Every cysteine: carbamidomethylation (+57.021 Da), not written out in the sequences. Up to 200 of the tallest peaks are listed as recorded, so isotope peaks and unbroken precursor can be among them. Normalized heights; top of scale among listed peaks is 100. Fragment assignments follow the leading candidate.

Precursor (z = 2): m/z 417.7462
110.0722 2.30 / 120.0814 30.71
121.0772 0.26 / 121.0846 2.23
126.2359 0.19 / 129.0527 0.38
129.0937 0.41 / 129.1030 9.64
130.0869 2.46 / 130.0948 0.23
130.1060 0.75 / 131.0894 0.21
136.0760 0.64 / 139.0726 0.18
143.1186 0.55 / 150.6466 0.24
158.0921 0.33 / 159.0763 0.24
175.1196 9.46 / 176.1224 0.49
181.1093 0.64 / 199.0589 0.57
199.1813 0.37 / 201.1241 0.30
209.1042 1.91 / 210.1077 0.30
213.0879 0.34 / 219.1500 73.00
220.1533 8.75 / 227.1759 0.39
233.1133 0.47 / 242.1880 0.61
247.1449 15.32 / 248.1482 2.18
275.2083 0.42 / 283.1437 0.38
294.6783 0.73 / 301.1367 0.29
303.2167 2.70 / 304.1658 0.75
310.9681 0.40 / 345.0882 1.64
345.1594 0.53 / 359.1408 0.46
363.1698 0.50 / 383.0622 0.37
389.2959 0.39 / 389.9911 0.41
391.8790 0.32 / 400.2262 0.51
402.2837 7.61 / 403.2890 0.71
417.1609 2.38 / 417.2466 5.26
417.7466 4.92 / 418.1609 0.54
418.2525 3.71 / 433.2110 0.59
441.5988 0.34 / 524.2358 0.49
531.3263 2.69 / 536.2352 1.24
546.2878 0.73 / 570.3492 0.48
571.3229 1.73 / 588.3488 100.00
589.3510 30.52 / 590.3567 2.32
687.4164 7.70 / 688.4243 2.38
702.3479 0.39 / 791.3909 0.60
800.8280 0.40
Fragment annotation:
y1 175.1196
y2 303.2167
y3 402.2837
y4 531.3263
y5 588.3488
y5^2+ 294.6783
y6 687.4164
b2 247.1449
b3 304.1658
b4 433.2110
y1-17 158.0921
y5-17 571.3229
a2 219.1500
prec^2+ 417.7466
imm. F 120.0814
imm. F isotope 121.0846
y1 isotope 176.1224
a2 isotope 220.1533
b2 isotope 248.1482
y3 isotope 403.2890
prec^2+ isotope 418.2525
y5 isotope 589.3510
y5 2nd isotope 590.3567
y6 isotope 688.4243
Likeliest peptide: FVGEVKR
Assignment confidence: firm, 99%
Modifications: none
Chemical formula: C38H63N11O10

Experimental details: Derived from Homo sapiens. Digested with trypsin. Fragmentation: HCD.